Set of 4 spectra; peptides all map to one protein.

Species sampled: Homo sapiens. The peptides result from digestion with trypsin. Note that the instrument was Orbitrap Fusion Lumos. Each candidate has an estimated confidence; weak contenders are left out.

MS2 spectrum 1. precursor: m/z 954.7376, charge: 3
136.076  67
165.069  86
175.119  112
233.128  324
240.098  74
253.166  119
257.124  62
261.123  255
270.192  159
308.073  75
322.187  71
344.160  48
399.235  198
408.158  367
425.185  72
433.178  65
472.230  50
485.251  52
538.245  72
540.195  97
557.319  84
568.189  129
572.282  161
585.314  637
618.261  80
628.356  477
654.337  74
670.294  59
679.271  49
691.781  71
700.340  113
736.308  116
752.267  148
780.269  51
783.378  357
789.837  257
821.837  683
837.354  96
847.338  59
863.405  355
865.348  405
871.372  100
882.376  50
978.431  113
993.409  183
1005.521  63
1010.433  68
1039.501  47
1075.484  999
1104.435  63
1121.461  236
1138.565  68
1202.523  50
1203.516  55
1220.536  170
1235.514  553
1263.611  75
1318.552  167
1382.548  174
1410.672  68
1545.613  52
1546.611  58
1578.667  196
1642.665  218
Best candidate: IREWC(triox)EQQVPYM(ox)C(cam)PDYQSYFR
Posterior probability: 0.90
Identified fragments:
175.119  y1
322.187  y2
485.251  y3
572.282  y4
700.340  y5
863.405  y6
978.431  y7
1075.484  y8
538.245  y8++
1235.514  y9
618.261  y9++
1382.548  y10
691.781  y10++
1545.613  y11
1642.665  y12
821.837  y12++
871.372  y13++
270.192  b2
399.235  b3
585.314  b4
736.308  b5
865.348  b6
433.178  b6++
993.409  b7
1121.461  b8
1220.536  b9
1318.552  y10-CH4SO
1578.667  y12-CH4SO
789.837  y12-CH4SO++
253.166  b2-NH3
847.338  b6-H2O
1104.435  b8-NH3
1202.523  b9-H2O
1203.516  b9-NH3
557.319  a4
837.354  a6
233.128  internal PY-CO
257.124  internal QQ
261.123  internal PY
308.073  internal M(ox)C(cam)
408.158  internal PYM(ox)
472.230  internal REW
568.189  internal PYM(ox)C(cam)
780.269  internal PYM(ox)C(cam)PD
136.076  immonium Y
1546.611  y11 M+1

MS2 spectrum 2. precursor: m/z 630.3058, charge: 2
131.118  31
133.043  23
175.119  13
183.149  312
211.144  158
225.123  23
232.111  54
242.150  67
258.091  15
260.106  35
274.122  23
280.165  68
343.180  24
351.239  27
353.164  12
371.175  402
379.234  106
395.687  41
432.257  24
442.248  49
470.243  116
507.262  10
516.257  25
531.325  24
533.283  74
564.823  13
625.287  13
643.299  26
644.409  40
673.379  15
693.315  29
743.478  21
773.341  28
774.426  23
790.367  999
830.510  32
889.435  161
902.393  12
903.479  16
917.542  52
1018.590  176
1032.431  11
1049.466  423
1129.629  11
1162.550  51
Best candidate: PIC(cam)VPC(cam)PGGRF
Posterior probability: 0.99
Identified fragments:
533.283  y5
693.315  y6
790.367  y7
395.687  y7++
889.435  y8
1049.466  y9
1162.550  y10
211.144  b2
371.175  b3
470.243  b4
516.257  y5-NH3
773.341  y7-NH3
1032.431  y9-NH3
353.164  b3-H2O
183.149  a2
343.180  a3
442.248  a4
232.111  internal C(cam)V-CO
258.091  internal PC(cam)
260.106  internal C(cam)V
274.122  internal IC(cam)
625.287  internal PC(cam)PGGR
133.043  immonium C(cam)

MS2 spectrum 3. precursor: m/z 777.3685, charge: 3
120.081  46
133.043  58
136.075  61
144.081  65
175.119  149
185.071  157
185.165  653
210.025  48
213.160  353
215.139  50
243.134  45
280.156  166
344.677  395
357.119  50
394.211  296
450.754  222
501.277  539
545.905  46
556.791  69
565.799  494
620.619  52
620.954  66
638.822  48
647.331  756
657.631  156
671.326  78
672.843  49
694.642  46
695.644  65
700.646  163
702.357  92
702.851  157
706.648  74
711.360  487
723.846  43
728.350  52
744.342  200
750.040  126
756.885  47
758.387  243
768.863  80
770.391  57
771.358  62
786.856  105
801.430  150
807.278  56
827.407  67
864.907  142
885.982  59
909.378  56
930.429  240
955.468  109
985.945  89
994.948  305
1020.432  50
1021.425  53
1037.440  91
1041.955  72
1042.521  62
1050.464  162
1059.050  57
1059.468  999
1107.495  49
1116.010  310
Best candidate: VLEEMRC(triox)QYETLVENNRR
Posterior probability: 0.90
Identified fragments:
175.119  y1
280.156  y4++
344.677  y5++
394.211  y6++
450.754  y7++
501.277  y8++
565.799  y9++
647.331  y10++
711.360  y11++
786.856  y12++
864.907  y13++
930.429  y14++
994.948  y15++
1059.468  y16++
706.648  y16+++
1116.010  y17++
744.342  y17+++
213.160  b2
758.387  b6
909.378  b7
1037.440  b8
671.326  y5-NH3
770.391  y6-NH3
556.791  y9-H2O++
638.822  y10-NH3++
702.357  y11-H2O++
702.851  y11-NH3++
985.945  y15-H2O++
1050.464  y16-H2O++
1107.495  y17-NH3++
185.165  a2
771.358  prec-H2O+++
215.139  internal TL
243.134  internal LE
136.075  immonium Y

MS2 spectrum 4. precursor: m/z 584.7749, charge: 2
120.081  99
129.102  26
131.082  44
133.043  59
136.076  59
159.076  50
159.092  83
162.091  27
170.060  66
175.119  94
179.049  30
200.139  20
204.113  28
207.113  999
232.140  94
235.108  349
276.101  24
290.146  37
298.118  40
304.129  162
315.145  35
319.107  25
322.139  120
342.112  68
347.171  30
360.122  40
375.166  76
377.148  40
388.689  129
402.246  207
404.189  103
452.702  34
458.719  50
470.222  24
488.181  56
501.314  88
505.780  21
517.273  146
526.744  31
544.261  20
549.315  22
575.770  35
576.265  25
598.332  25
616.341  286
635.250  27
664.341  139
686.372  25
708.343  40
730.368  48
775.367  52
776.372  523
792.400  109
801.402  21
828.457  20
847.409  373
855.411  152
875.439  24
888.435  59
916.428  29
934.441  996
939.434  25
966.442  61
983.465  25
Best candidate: SFSAC(cam)S(fo)VGLGR
Posterior probability: 0.90
Identified fragments:
175.119  y1
232.140  y2
402.246  y4
501.314  y5
616.341  y6
776.372  y7
388.689  y7++
847.409  y8
934.441  y9
235.108  b2
322.139  b3
598.332  y6-H2O
916.428  y9-H2O
458.719  y9-H2O++
304.129  b3-H2O
375.166  b4-H2O
207.113  a2
575.770  prec-H2O++
576.265  prec-NH3++
131.082  internal SA-CO
159.076  internal SA
319.107  internal SAC(cam)
120.081  immonium F
133.043  immonium C(cam)

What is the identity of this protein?
Keratin, type I cuticular Ha5 (KRT35, Q92764).

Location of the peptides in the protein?
SFSACSVGLGR (48-58), IREWCEQQVPYMCPDYQSYFR (129-149), VLEEMRCQYETLVENNRR (265-282), PICVPCPGGRF (445-455).

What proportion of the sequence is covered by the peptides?
They account for 61 of the protein's 455 residues (13%).